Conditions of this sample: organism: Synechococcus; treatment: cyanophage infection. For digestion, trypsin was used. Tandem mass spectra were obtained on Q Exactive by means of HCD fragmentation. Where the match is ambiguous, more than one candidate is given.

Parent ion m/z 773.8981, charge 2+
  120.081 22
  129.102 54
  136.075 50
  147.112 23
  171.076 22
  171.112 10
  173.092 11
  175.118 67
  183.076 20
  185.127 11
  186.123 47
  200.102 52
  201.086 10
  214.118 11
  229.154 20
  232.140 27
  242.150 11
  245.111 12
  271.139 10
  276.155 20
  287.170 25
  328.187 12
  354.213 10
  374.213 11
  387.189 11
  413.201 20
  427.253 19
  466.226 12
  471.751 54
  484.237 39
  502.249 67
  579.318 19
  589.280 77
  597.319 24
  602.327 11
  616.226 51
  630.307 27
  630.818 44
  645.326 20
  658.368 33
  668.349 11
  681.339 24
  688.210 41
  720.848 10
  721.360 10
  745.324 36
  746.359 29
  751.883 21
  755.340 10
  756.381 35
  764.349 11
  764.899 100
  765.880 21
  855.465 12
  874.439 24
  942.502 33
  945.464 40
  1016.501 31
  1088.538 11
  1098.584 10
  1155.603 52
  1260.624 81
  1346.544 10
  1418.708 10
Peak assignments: none
Suggested sequence: none found